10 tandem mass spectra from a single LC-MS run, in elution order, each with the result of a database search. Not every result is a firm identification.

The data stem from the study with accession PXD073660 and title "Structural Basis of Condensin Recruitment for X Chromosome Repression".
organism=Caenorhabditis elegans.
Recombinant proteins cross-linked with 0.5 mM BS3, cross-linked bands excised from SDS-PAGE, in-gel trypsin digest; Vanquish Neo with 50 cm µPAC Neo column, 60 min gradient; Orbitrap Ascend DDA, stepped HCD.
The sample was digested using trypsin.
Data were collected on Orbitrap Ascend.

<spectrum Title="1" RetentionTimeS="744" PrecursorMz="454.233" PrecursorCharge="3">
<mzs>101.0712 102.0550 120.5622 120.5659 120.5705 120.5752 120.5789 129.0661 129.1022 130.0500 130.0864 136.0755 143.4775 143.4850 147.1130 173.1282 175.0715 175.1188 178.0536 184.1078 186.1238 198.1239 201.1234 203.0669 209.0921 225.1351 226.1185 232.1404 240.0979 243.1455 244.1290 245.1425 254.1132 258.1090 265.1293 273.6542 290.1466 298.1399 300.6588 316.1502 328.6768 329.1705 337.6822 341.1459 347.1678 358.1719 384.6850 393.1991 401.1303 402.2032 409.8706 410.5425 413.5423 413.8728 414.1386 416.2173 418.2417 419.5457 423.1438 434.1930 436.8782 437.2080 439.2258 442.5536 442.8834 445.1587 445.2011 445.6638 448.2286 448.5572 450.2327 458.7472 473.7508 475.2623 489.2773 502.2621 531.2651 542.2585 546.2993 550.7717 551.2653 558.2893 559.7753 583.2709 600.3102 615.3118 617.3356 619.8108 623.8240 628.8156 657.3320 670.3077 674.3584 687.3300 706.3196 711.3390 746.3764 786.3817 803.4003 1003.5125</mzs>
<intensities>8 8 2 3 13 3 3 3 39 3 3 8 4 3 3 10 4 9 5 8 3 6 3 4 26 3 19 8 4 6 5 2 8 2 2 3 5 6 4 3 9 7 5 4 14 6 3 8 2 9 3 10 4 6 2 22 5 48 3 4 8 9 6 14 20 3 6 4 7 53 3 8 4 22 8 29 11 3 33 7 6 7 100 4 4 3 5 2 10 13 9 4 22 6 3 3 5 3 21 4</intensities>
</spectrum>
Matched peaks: 175.1188: y1, 290.1466: y2, 475.2623: y3, 546.2993: y4, 273.6542: y4^2, 674.3584: y5, 337.6822: y5^2, 803.4003: y6, 402.2032: y6^2, 458.7472: y7^2, 1003.5125: y8, 502.2621: y8^2, 559.7753: y9^2, 623.8240: y10^2, 416.2173: y10^3, 243.1455: b2, 358.1719: b3, 445.2011: b4, 558.2893: b5, 687.3300: b6, 657.3320: y5-NH3, 328.6768: y5-H2O^2, 329.1705: y5-NH3^2, 393.1991: y6-H2O^2, 450.2327: y7-NH3^2, 550.7717: y9-H2O^2, 551.2653: y9-NH3^2, 615.3118: y10-NH3^2, 225.1351: b2-H2O, 226.1185: b2-NH3, 341.1459: b3-NH3, 670.3077: b6-NH3, 448.2286: precursor-H2O^3, 448.5572: precursor-NH3^3, 173.1282: int SI-CO, 175.0715: int DS-CO, 201.1234: int SI, 203.0669: int DS, 240.0979: int EQ-H2O, 244.1290: int KD, 258.1090: int EQ, 298.1399: int DSI-H2O, 316.1502: int DSI, 101.0712: Imm-Q, 102.0550: Imm-E
Likeliest peptide: NKDSIEQAK(cam)DR
Conf.: 35%
Other candidates: NKDSIEQAKD(cam)R (prob. 35%)

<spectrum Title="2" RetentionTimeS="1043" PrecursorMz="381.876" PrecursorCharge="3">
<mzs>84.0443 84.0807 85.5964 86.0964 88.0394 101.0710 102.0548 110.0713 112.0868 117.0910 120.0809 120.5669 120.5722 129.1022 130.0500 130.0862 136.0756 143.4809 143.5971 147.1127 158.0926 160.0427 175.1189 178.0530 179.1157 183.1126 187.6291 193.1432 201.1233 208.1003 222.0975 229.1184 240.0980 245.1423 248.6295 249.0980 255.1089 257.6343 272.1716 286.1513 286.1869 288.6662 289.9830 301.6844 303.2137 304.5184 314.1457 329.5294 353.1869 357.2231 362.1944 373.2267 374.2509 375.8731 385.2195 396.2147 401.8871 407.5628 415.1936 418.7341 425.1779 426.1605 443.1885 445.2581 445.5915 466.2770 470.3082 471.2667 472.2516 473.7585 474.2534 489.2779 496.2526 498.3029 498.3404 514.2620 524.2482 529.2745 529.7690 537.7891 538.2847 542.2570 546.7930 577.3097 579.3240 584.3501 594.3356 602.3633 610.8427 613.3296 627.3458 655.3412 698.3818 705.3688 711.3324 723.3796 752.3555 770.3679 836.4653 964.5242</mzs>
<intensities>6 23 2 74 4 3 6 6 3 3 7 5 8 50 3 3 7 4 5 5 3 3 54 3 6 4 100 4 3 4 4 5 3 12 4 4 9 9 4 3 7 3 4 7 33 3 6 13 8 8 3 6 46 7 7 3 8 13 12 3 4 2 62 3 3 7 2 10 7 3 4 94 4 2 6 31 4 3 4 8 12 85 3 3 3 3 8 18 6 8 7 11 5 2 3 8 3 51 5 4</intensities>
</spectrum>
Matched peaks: 175.1189: y1, 303.2137: y2, 374.2509: y3, 187.6291: y3^2, 489.2779: y4, 245.1423: y4^2, 602.3633: y5, 301.6844: y5^2, 329.5294: y8^3, 314.1457: b2, 443.1885: b3, 222.0975: b3^2, 542.2570: b4, 655.3412: b5, 770.3679: b6, 158.0926: y1-NH3, 286.1869: y2-NH3, 143.5971: y2-NH3^2, 357.2231: y3-NH3, 179.1157: y3-NH3^2, 471.2667: y4-H2O, 472.2516: y4-NH3, 584.3501: y5-H2O, 425.1779: b3-H2O, 426.1605: b3-NH3, 524.2482: b4-H2O, 752.3555: b6-H2O, 130.0500: a1, 286.1513: a2, 415.1936: a3, 514.2620: a4, 627.3458: a5, 375.8731: precursor-H2O^3, 201.1233: int EV-CO, 229.1184: int EV, 385.2195: int REV, 498.3029: int REVL, 84.0443: Imm-E-H2O, 84.0807: Imm-K-NH3, 86.0964: Imm-L/I, 88.0394: Imm-D, 102.0548: Imm-E, 112.0868: Imm-R-NH3
Likeliest peptide: (ac)-DREVLDAKR
Conf.: 85%

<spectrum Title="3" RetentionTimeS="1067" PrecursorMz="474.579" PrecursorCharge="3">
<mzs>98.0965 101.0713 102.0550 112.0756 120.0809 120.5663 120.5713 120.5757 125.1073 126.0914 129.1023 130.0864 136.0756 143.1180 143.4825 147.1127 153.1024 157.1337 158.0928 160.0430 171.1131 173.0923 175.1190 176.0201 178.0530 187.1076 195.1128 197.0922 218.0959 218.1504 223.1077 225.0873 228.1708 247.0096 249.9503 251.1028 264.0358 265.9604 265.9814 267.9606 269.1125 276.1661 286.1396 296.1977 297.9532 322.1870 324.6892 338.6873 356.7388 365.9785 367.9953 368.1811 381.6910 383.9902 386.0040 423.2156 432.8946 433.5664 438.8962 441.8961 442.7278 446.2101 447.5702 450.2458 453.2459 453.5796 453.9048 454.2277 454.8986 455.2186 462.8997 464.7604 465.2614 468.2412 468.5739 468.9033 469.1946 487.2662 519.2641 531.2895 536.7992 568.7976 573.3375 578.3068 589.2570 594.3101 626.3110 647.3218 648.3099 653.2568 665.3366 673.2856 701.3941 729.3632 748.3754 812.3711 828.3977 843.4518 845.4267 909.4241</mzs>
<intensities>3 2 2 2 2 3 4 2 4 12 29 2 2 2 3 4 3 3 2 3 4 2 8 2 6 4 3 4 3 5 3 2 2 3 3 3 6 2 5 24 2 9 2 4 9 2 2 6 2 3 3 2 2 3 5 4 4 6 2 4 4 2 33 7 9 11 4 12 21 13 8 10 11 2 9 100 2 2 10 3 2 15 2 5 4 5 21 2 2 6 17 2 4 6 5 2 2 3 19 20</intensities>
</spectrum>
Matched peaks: 175.1190: y1, 322.1870: y2, 450.2458: y3, 578.3068: y4, 665.3366: y5, 812.3711: y6, 909.4241: y7, 455.2186: y7^2, 519.2641: y8^2, 568.7976: y9^2, 626.3110: y10^2, 171.1131: b1, 286.1396: b2, 158.0928: y1-NH3, 647.3218: y5-H2O, 648.3099: y5-NH3, 748.3754: y6-CH4SO, 845.4267: y7-CH4SO, 423.2156: y7-CH4SO^2, 446.2101: y7-H2O^2, 487.2662: y8-CH4SO^2, 536.7992: y9-CH4SO^2, 594.3101: y10-CH4SO^2, 269.1125: b2-NH3, 368.1811: b3-NH3, 143.1180: a1, 453.2459: precursor-CH4SO^3, 468.5739: precursor-H2O^3, 468.9033: precursor-NH3^3, 101.0713: Imm-Q, 120.0809: Imm-F, 453.5796: precursor-CH4SO^3 M+1
Likeliest peptide: (ac)-KDVKPM(ox)SQQFR
Conf.: 85%

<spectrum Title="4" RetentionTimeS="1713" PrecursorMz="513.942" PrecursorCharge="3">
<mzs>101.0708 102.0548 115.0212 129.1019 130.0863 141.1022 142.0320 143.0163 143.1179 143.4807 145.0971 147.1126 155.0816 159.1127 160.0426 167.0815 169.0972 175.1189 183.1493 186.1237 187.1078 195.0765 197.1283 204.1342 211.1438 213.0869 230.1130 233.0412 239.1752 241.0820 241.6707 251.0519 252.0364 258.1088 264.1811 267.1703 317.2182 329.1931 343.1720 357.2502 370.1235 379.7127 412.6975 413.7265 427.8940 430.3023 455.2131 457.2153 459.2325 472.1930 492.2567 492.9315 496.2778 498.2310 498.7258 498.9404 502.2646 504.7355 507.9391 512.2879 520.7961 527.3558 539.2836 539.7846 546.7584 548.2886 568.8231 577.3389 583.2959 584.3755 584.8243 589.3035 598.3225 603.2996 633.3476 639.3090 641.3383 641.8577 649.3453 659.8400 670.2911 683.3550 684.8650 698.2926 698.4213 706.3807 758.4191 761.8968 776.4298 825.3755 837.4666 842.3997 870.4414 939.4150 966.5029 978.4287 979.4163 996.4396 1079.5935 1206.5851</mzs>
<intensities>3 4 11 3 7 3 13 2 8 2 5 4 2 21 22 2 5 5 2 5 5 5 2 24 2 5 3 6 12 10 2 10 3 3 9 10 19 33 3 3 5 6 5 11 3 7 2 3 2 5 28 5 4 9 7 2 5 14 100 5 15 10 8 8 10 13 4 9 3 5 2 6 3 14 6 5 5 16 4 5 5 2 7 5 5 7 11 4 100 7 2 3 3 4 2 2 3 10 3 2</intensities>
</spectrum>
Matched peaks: no ion series assigned
Likeliest peptide: unknown

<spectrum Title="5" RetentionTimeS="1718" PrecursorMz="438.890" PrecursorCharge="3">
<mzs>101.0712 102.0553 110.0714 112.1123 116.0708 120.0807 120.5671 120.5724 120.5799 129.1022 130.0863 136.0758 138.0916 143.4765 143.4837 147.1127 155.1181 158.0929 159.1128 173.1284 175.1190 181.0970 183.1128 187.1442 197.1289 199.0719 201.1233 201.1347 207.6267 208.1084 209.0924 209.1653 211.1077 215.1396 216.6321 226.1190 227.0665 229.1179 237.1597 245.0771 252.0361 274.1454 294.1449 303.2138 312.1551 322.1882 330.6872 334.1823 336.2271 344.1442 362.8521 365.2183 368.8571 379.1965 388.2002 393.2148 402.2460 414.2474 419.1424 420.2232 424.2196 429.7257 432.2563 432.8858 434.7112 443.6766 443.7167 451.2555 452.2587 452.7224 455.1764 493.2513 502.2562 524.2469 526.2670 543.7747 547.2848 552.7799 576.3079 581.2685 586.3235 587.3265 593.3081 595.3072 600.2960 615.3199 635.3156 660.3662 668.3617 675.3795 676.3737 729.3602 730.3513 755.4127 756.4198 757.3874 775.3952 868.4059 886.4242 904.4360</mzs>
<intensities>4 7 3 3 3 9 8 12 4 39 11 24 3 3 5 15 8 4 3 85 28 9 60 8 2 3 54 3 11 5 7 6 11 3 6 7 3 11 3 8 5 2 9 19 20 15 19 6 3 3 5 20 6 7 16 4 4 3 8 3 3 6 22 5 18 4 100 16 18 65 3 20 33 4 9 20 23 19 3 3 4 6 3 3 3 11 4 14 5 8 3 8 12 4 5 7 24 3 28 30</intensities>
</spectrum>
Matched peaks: 175.1190: y1, 303.2138: y2, 432.2563: y3, 216.6321: y3^2, 547.2848: y4, 274.1454: y4^2, 660.3662: y5, 330.6872: y5^2, 775.3952: y6, 388.2002: y6^2, 904.4360: y7, 452.7224: y7^2, 502.2562: y8^2, 543.7747: y9^2, 362.8521: y9^3, 593.3081: y10^2, 229.1179: b2, 312.1551: b3, 158.0929: y1-NH3, 414.2474: y3-H2O, 207.6267: y3-H2O^2, 757.3874: y6-H2O, 379.1965: y6-H2O^2, 886.4242: y7-H2O, 443.7167: y7-H2O^2, 493.2513: y8-H2O^2, 211.1077: b2-H2O, 294.1449: b3-H2O, 393.2148: b4-H2O, 102.0553: a1, 201.1233: a2, 432.8858: precursor-H2O^3, 155.1181: int VT(-h2o)-CO, 183.1128: int VT(-h2o), 227.0665: int ED-H2O, 245.0771: int ED, 344.1442: int VED
Likeliest peptide: EVT(-h2o)VEDLDEKR
Conf.: 90%

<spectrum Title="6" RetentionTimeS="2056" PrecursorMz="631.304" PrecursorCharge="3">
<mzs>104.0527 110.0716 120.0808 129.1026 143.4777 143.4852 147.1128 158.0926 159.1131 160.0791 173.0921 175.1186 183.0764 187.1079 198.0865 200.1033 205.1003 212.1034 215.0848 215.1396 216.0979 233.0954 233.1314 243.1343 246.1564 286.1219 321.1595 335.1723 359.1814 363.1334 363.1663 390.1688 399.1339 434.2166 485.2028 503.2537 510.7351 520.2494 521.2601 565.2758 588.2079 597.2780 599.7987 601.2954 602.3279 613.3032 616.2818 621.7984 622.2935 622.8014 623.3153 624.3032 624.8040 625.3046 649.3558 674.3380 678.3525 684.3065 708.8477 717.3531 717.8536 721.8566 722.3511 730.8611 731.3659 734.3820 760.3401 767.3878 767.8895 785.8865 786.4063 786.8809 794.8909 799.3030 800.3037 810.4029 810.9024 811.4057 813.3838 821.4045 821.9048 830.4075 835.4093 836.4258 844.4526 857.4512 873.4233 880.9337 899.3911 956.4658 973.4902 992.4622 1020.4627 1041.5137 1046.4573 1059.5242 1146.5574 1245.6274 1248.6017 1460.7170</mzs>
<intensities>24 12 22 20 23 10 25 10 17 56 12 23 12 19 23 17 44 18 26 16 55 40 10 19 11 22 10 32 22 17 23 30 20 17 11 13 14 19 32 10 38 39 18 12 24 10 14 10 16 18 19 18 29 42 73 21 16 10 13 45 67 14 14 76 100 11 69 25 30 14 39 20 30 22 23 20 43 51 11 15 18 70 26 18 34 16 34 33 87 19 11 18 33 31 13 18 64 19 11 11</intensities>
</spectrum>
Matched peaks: 147.1128: y1, 649.3558: y5, 857.4512: y7, 1059.5242: y8, 1146.5574: y9, 1245.6274: y10, 623.3153: y10^2, 1460.7170: y12, 730.8611: y12^2, 794.8909: y13^2, 830.4075: y14^2, 880.9337: y15^2, 233.0954: b2, 129.1026: y1-H2O, 1041.5137: y8-H2O, 521.2601: y8-H2O^2, 721.8566: y12-H2O^2, 722.3511: y12-NH3^2, 785.8865: y13-H2O^2, 821.4045: y14-H2O^2, 215.0848: b2-H2O, 286.1219: b3-H2O, 205.1003: a2, 625.3046: precursor-H2O^3, 390.1688: int PEY, 503.2537: int PEYI, 104.0527: Imm-M, 110.0716: Imm-H, 731.3659: y12^2 M+1, 821.9048: y14-H2O^2 M+1
Likeliest peptide: MTAQSQVSW(ox)AHPEYIK
Conf.: 90%

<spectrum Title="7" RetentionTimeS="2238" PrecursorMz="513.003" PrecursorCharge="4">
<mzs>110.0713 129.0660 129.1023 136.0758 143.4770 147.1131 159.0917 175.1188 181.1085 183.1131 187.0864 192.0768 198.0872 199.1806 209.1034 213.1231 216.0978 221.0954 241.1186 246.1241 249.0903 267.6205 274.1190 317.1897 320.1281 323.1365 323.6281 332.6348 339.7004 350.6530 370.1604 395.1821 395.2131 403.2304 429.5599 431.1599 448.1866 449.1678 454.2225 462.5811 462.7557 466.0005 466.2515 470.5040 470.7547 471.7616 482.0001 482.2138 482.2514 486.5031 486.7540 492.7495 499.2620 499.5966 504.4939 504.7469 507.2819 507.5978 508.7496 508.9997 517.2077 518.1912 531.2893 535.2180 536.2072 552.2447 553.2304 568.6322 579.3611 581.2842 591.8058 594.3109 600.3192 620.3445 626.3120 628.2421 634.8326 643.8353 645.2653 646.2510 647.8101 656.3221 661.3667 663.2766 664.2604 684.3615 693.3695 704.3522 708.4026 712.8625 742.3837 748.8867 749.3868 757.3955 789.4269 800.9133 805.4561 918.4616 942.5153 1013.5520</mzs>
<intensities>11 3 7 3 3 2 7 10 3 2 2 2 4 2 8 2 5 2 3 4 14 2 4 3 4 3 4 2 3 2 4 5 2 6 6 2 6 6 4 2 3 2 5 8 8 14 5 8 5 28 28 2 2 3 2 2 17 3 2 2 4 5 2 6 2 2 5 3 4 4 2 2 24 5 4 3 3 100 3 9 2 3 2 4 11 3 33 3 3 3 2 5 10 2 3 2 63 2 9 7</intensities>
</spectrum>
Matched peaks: 175.1188: y1, 579.3611: y4, 708.4026: y5, 805.4561: y6, 403.2304: y6^2, 942.5153: y7, 471.7616: y7^2, 1013.5520: y8, 507.2819: y8^2, 600.3192: y9^2, 643.8353: y10^2, 429.5599: y10^3, 693.3695: y11^2, 462.5811: y11^3, 757.3955: y12^2, 800.9133: y13^2, 249.0903: b2, 320.1281: b3, 448.1866: b4, 535.2180: b5, 663.2766: b6, 462.7557: y7-H2O^2, 591.8058: y9-NH3^2, 634.8326: y10-H2O^2, 684.3615: y11-H2O^2, 748.8867: y12-NH3^2, 431.1599: b4-NH3, 517.2077: b5-H2O, 518.1912: b5-NH3, 645.2653: b6-H2O, 646.2510: b6-NH3, 221.0954: a2, 181.1085: int AH-CO, 198.0872: int QS-H2O, 209.1034: int AH, 216.0978: int QS, 246.1241: int SW-CO, 274.1190: int SW, 395.1821: int WAH, 482.2138: int SWAH, 110.0713: Imm-H, 136.0758: Imm-Y, 159.0917: Imm-W, 749.3868: y12-NH3^2 M+1
Likeliest peptide: M(ox)TAQSQVSWAHPEYIKR isolated at M+1
Conf.: 50%
Other candidates: M(ox)TAQ(deam)SQVSWAHPEYIKR (prob. 35%)

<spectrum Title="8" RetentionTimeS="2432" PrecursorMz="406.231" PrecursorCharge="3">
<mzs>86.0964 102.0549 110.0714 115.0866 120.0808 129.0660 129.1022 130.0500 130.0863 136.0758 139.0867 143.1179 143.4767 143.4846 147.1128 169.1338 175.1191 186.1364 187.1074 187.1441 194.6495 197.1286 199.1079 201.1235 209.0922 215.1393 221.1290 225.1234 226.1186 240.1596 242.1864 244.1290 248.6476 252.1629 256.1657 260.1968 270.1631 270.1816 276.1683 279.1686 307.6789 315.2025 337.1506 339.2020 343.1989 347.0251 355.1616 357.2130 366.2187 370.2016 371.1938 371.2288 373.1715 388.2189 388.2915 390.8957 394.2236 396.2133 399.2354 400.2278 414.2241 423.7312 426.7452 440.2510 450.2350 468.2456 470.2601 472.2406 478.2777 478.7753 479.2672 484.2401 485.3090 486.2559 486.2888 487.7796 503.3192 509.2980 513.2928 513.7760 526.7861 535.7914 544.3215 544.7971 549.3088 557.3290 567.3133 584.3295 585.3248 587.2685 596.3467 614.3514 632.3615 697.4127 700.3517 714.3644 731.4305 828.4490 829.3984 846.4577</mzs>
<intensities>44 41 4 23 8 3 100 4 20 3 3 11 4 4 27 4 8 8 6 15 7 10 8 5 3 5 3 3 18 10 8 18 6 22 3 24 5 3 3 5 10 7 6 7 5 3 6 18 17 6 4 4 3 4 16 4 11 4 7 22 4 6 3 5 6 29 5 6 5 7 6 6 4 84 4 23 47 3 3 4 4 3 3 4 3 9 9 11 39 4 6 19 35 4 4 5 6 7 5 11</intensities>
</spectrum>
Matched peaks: 147.1128: y1, 260.1968: y2, 388.2915: y3, 194.6495: y3^2, 503.3192: y4, 252.1629: y4^2, 632.3615: y5, 731.4305: y6, 366.2187: y6^2, 846.4577: y7, 423.7312: y7^2, 487.7796: y8^2, 544.3215: y9^2, 130.0500: b1, 371.2288: b3, 486.2559: b4, 585.3248: b5, 714.3644: b6, 829.3984: b7, 535.7914: b9^2, 129.1022: y1-H2O, 130.0863: y1-NH3, 242.1864: y2-H2O, 186.1364: y3-NH3^2, 485.3090: y4-H2O, 486.2888: y4-NH3, 614.3514: y5-H2O, 307.6789: y5-H2O^2, 357.2130: y6-H2O^2, 828.4490: y7-H2O, 478.7753: y8-H2O^2, 479.2672: y8-NH3^2, 225.1234: b2-H2O, 468.2456: b4-H2O, 567.3133: b5-H2O, 526.7861: b9-H2O^2, 102.0549: a1, 215.1393: a2, 557.3290: a5, 400.2278: precursor-H2O^3, 244.1290: int KD, 343.1989: int KDV, 355.1616: int EDK-H2O, 373.1715: int EDK, 472.2406: int KDVE, 86.0964: Imm-L/I
Likeliest peptide: (fo)-TLKDVEDKIK
Conf.: 90%

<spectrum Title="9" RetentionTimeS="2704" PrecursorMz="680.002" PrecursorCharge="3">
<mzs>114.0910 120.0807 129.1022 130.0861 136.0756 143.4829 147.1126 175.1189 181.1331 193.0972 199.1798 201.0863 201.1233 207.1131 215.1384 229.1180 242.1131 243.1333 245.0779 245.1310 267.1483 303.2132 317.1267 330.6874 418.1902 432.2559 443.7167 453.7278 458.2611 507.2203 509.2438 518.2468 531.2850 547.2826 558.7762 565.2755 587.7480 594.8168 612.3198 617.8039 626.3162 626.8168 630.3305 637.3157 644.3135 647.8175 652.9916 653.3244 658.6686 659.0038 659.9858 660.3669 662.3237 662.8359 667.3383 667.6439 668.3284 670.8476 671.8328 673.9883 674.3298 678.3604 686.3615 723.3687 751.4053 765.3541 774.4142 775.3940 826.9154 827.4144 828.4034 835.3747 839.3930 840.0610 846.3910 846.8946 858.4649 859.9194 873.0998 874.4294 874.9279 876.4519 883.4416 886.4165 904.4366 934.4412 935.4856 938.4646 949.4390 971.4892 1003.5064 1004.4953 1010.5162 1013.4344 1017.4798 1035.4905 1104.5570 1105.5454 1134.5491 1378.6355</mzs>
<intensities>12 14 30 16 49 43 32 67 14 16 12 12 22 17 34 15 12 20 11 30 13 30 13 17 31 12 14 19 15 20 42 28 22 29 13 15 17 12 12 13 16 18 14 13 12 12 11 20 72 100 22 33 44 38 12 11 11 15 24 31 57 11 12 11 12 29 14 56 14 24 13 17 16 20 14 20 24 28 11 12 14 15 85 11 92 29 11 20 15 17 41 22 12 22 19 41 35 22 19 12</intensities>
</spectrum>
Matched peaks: 175.1189: y1, 303.2132: y2, 432.2559: y3, 547.2826: y4, 660.3669: y5, 330.6874: y5^2, 775.3940: y6, 904.4366: y7, 1003.5064: y8, 1104.5570: y9, 883.4416: y14^2, 835.3747: b6, 418.1902: b6^2, 934.4412: b7, 1035.4905: b8, 518.2468: b8^2, 1378.6355: b11, 443.7167: y7-H2O^2, 874.4294: y14-H2O^2, 874.9279: y14-NH3^2, 1017.4798: b8-H2O, 509.2438: b8-H2O^2, 558.7762: b9-H2O^2, 245.1310: a2, 674.3298: precursor-NH3^3, 201.1233: int VT, 229.1180: int EV, 245.0779: int ED, 136.0756: Imm-Y
Likeliest peptide: (ac)-MVNYREVTVEDLDEKR
Conf.: 85%

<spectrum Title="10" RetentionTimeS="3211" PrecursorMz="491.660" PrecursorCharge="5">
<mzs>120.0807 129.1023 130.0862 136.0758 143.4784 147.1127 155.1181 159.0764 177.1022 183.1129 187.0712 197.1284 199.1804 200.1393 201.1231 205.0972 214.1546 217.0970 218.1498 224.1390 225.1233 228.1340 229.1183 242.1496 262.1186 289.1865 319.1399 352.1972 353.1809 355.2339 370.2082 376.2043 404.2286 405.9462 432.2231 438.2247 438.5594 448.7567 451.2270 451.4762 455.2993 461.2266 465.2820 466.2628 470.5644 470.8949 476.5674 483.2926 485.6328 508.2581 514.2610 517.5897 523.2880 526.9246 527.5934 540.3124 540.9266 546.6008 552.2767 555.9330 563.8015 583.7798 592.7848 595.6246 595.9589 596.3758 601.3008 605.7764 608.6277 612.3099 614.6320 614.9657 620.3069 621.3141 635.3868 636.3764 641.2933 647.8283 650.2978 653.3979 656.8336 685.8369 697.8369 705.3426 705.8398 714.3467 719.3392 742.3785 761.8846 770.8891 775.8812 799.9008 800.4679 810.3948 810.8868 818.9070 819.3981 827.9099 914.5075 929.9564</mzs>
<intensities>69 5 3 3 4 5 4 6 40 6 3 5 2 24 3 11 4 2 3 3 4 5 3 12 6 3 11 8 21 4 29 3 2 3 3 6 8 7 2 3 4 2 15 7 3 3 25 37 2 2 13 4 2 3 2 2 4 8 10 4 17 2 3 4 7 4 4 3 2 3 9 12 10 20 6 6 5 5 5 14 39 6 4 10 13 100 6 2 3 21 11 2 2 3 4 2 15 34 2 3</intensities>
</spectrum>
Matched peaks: 147.1127: y1, 218.1498: y2, 289.1865: y3, 612.3099: y5, 448.7567: y7^2, 563.8015: y9^2, 376.2043: y9^3, 621.3141: y10^2, 656.8336: y11^2, 438.2247: y11^3, 714.3467: y12^2, 476.5674: y12^3, 770.8891: y13^2, 514.2610: y13^3, 827.9099: y14^2, 552.2767: y14^3, 601.3008: y15^3, 929.9564: y16^2, 620.3069: y16^3, 242.1496: b2, 370.2082: b3, 483.2926: b4, 596.3758: b5, 653.3979: b6, 800.4679: b7, 914.5075: b8, 129.1023: y1-H2O, 130.0862: y1-NH3, 200.1393: y2-H2O, 201.1231: y2-NH3, 647.8283: y11-H2O^2, 705.3426: y12-H2O^2, 705.8398: y12-NH3^2, 761.8846: y13-H2O^2, 818.9070: y14-H2O^2, 819.3981: y14-NH3^2, 224.1390: b2-H2O, 225.1233: b2-NH3, 352.1972: b3-H2O, 353.1809: b3-NH3, 465.2820: b4-H2O, 466.2628: b4-NH3, 635.3868: b6-H2O, 636.3764: b6-NH3, 214.1546: a2, 455.2993: a4, 159.0764: int DA-CO, 177.1022: int GF-CO, 187.0712: int DA, 205.0972: int GF, 228.1340: int NI, 229.1183: int ID, 262.1186: int FN, 319.1399: int GFN, 355.2339: int LQL, 432.2231: int LGFN, 120.0807: Imm-F, 438.5594: y11^3 M+1
Likeliest peptide: QLQLLGFNIDADTEKREH(cam)AAK
Conf.: 45%
Other candidates: QLQLLGFNIDADTEKRE(cam)HAAK (prob. 20%); QLQLLGFNIDADTEK(cam)REHAAK (prob. 10%)